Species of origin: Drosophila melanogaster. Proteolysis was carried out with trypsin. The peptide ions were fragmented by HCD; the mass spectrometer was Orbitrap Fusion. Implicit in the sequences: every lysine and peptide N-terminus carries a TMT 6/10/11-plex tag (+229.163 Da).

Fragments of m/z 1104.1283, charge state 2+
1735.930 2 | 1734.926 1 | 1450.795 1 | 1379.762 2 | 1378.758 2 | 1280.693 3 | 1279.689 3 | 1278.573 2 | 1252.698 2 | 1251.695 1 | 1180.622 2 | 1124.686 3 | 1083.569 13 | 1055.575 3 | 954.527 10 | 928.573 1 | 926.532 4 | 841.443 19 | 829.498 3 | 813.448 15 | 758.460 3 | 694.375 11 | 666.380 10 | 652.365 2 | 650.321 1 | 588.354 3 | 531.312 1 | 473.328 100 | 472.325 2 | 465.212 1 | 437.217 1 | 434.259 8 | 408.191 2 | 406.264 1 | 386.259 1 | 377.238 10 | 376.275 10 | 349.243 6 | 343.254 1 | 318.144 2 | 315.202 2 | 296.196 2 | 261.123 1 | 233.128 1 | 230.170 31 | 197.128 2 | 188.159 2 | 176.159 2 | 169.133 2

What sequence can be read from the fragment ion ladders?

The neutral mass is 2206.242 Da for the 2+ precursor at m/z 1104.1283.

The y ladder begins at 19.018 (water plus a proton) and is read from the C-terminus:
y1 376.275: +357.257 = K(+229.16)
y2 473.328: +97.053 = P
y3 588.354: +115.026 = D
y5 758.460: +170.106 = a gap (could be A + V, or G + L/I, in either order)
y6 829.498: +71.038 = A
y7 928.573: +99.075 = V
y9 1124.686: +196.113 = a gap (could be P + V, in either order)
MH+ minus the last y ion: 1082.56 = a gap that this step does not resolve

Here is the b series, read from the N-terminus and starting from a proton (1.007):
b1 377.238: +376.231 = F with the terminal +229.16
b2 434.259: +57.021 = G
b3 531.312: +97.053 = P
b4 694.375: +163.063 = Y
b5 841.443: +147.068 = F
b6 954.527: +113.084 = L/I
b7 1083.569: +129.042 = E
b8 1180.622: +97.053 = P
b9 1279.689: +99.067 = V
b10 1378.758: +99.069 = V
b? 1734.926: +356.168 = a gap that this step does not resolve
MH+ less water exceeds the last b ion by 454.31, corresponding to a gap (could be K(+229.16) + P, in either order)

So far the sequence reads FGPYFLEPVVA(170.106 Da)DPK, with masses in place of the unread parts. L is written for L/I.

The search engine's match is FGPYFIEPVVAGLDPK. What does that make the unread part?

GL accounts for the 170.106 gap (calc. 170.106).
Total: 2206.244 Da calculated, 2206.242 Da from the precursor.

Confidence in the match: very strong, 99%
Assigned peaks: 169.133 int. PV-CO | 197.128 int. PV | 230.170 cleaved tag | 233.128 int. PY-CO | 261.123 int. PY | 296.196 int. PVV | 318.144 int. GPY | 349.243 a1 | 376.275 y1 | 377.238 b1 | 406.264 a2 | 408.191 int. PYF | 434.259 b2 | 465.212 int. GPYF | 473.328 y2 | 531.312 b3 | 588.354 y3 | 650.321 int. PYFIE | 666.380 a4 | 694.375 b4 | 758.460 y5 | 813.448 a5 | 829.498 y6 | 841.443 b5 | 926.532 a6 | 928.573 y7 | 954.527 b6 | 1055.575 a7 | 1083.569 b7 | 1124.686 y9 | 1180.622 b8 | 1251.695 a9 | 1252.698 a9 M+1 | 1279.689 b9 | 1280.693 b9 M+1 | 1378.758 b10 | 1379.762 b10 M+1 | 1734.926 b14 | 1735.930 b14 M+1